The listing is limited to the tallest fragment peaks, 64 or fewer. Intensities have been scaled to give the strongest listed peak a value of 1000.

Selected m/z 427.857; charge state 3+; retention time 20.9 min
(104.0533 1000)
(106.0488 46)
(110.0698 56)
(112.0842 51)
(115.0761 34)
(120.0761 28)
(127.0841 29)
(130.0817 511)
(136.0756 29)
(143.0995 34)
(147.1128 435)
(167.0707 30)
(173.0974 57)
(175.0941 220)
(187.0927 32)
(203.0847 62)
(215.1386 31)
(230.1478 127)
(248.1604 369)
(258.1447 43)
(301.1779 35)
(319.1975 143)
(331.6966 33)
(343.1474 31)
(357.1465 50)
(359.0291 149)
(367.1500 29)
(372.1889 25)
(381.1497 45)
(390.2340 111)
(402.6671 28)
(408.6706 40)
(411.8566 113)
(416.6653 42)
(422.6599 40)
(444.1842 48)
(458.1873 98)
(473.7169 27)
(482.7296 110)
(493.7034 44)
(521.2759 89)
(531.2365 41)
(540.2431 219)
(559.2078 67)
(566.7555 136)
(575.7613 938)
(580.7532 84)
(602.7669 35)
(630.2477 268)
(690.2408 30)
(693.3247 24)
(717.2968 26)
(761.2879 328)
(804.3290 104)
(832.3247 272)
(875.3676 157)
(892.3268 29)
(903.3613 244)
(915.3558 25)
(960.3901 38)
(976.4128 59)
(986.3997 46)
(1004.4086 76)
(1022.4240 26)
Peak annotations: 147.1128 (y1+ +K) | 248.1604 (y2+ +T) | 319.1975 (y3+ +A) | 390.2340 (y4+ +A) | 521.2759 (y5+ +M) | 693.3247 (y7+ +GD) | 482.7296 (y9++ +RD) | 540.2431 (y10++ +D) | 575.7613 (y11++ +A) | 203.0847 (b2+ +MA) | 761.2879 (b7+) | 381.1497 (b7++) | 892.3268 (b8+ +M) | 230.1478 (y2-H2O+) | 531.2365 (y10-H2O++) | 566.7555 (y11-H2O++) | 444.1842 (internal DRDG) | 104.0533 (imm. M)
Sequence: MADRDGDMAATK
Est. probability: 99%
Alternatives: none
Modifications: none
Formula: C49H84N16O20S2
Protein match: Reticulocalbin-3 (LOC107050717, A0A8V0XAM1)
Location: 207-218
Organism: Gallus gallus
Stretches of unproven order: R4-D5, G6-D7

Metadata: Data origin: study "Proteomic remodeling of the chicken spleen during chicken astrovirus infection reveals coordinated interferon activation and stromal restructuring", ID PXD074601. The sample derives from Gallus gallus. Experimental condition: strain: specific-pathogen-free White Leghorn; material: spleen; time: 4 days post-infection. Digest: trypsin. What were the spectra measured on? Q Exactive.